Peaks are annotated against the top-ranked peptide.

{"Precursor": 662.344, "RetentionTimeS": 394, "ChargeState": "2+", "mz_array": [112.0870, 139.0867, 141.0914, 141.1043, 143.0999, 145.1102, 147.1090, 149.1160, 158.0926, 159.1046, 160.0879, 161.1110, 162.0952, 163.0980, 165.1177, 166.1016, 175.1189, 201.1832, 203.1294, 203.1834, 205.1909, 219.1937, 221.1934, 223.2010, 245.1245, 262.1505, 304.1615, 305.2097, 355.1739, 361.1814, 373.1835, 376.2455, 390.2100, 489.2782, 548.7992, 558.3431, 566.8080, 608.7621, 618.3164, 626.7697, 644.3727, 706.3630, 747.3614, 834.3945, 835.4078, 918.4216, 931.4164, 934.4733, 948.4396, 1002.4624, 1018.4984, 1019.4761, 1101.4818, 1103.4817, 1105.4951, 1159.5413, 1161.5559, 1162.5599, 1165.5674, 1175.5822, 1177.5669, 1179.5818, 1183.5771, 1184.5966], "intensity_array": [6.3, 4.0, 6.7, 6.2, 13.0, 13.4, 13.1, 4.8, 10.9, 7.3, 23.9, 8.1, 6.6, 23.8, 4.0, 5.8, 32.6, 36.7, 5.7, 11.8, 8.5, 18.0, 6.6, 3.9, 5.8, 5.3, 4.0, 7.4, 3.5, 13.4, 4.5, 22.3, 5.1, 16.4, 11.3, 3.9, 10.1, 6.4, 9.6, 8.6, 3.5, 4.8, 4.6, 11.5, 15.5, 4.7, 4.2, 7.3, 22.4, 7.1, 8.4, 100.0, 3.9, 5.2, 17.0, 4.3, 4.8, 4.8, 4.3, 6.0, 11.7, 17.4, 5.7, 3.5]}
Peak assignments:
112.0870	R-NH3 immonium
158.0926	y1-NH3
175.1189	y1
245.1245	y2-NH3
262.1505	y2
305.2097	cleaved tag
373.1835	y3-NH3
376.2455	b1
390.2100	y3
489.2782	y4
618.3164	y5
706.3630	b4
747.3614	y6
834.3945	y7
835.4078	b5
931.4164	y8-NH3
934.4733	b6
948.4396	y8
Candidates:
1. [iTRAQ8plex]-ANSEEVQSR, firm, 99%
PTMs: an iTRAQ 8-plex tag on the N-terminus
Matched intensity: 28%
Cleavages seen: 8 of 8
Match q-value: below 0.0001
Species: Acanthochromis polyacanthus
Observed mass: 1322.673 Da
Order not fixed by the main ion series: none

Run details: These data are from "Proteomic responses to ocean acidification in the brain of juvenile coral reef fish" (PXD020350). Species of origin: Acanthochromis polyacanthus. Experimental condition: material: whole brain; time: juvenile, 5 weeks old; extract: protein, tryptic peptides, SCX fractionated; mixed channels: control and elevated CO2 (short-term, long-term, inter-generational) for sensitive and tolerant parental phenotypes. The digesting enzyme was trypsin. Acquisition was done on Q Exactive HF.